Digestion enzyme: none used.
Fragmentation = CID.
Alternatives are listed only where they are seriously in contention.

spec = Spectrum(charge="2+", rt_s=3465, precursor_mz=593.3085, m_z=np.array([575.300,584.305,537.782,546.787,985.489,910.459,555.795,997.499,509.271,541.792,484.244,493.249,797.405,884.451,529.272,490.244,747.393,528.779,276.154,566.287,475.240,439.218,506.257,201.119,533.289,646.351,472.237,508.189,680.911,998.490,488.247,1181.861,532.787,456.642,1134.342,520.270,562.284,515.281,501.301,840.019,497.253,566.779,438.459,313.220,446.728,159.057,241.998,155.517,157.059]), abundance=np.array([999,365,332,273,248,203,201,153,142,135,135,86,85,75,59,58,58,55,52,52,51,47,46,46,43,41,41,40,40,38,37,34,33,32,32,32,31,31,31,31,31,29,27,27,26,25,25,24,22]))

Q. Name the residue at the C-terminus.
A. That is glycine (G).

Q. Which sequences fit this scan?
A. VTTSTRTYSLG
How sure: 99%

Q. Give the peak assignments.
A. 276.154 y3, 439.218 y4, 446.728 b8-H2O++, 472.237 b5-H2O, 484.244 y9-H2O++, 490.244 b5, 493.249 y9++, 546.787 b10-H2O++, 555.795 b10++, 584.305 precursor-H2O++, 646.351 b6, 747.393 b7, 797.405 y7, 884.451 y8, 910.459 b8, 985.489 y9, 997.499 b9